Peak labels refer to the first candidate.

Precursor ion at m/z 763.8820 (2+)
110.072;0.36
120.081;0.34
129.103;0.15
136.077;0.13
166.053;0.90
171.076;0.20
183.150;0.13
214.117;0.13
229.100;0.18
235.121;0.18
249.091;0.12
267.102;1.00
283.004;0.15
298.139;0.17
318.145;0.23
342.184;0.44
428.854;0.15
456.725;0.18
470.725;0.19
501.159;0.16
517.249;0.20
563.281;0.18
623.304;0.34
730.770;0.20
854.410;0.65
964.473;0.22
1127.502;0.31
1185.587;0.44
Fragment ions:
y5 563.281
y8 854.410
y11 1185.587
b2 229.100
b3 342.184
b9 964.473
internal PGY 318.145
internal PPHPGH 623.304
imm H 110.072
imm Y 136.077
Possible peptides:
  MPLPPHPGHPGYIN - probable
Modifications: none; Cleavages seen: 4 of 13; Order not shown by the fragments: M1-P2, P4-H6, P7-H9, P10-N14

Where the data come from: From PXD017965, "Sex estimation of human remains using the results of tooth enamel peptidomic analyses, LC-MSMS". The sample is from Homo sapiens. Recorded for this sample: material: tooth enamel (archaeological remains). Prep note: protease digestion skipped. Recorded on Q Exactive.